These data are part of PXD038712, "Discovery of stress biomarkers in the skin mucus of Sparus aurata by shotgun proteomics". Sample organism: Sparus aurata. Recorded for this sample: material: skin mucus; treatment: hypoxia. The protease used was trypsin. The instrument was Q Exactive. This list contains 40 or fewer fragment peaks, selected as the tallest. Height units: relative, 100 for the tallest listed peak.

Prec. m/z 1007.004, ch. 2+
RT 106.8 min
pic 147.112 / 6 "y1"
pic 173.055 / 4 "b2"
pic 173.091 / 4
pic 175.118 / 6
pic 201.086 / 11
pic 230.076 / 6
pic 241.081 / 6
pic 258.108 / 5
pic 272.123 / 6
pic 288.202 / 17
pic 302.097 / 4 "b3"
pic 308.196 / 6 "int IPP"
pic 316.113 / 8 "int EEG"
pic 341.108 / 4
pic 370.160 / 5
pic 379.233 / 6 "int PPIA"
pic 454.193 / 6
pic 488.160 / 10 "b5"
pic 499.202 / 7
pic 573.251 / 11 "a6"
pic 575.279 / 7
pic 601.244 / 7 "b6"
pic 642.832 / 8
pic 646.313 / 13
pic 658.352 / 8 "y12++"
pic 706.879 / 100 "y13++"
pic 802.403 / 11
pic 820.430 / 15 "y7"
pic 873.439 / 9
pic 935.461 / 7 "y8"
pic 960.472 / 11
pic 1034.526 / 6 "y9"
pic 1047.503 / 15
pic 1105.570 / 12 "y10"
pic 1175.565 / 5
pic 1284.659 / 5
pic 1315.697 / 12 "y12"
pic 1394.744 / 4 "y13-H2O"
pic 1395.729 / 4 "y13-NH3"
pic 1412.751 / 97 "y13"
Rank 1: GDEEGIPPIAVDMSGLREK
Est. probability: 99%
Lower-ranked matches: n/a
Monoisotopic mass: 2011.9885 Da
Intensity explained: 66%
Bonds covered: 10 of 18
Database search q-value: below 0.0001
Source protein: Lymphocyte cytosolic protein 1 (L-plastin) (LCP1, A0A671TQQ4)
Species: Sparus aurata
Stretches of unproven order: G1-D2, E4-G5, P8-I9, M13-E18